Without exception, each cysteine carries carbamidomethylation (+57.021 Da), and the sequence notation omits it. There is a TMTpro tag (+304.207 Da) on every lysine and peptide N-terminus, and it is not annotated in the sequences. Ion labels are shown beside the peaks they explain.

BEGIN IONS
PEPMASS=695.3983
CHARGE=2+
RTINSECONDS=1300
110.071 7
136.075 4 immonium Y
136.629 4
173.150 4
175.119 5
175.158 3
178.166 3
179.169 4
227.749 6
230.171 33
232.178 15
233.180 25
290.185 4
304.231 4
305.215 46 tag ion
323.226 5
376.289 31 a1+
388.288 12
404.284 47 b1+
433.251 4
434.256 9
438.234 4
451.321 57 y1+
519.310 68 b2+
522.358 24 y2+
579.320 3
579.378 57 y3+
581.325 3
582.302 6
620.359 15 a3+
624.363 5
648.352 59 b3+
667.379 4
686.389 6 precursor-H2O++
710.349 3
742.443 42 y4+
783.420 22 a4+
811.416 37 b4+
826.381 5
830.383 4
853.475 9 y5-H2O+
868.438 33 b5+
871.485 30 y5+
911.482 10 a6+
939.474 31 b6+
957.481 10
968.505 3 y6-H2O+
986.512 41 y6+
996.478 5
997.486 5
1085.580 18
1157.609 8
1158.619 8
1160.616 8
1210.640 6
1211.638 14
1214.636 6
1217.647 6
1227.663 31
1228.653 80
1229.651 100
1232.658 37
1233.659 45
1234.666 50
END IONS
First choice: VDEYGAK (confidence 99%)
Mods: only the fixed ones | Molecular formula: C50[13C]14H102N10[15N]4O19 | Theoretical neutral mass: 1388.7797 Da | Share of listed intensity explained: 52% | Bond coverage: 6 of 6 | From protein: General transcription and DNA repair factor IIH helicase/translocase subunit XPB (ERCC3, P19447) | Organism: Homo sapiens | Neutral mass: 1388.782 Da | Residues whose order the peaks leave open: none

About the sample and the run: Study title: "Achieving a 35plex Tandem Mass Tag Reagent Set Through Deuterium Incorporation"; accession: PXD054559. The specimen is from Homo sapiens. The peptides result from digestion with trypsin. Fragmented using HCD.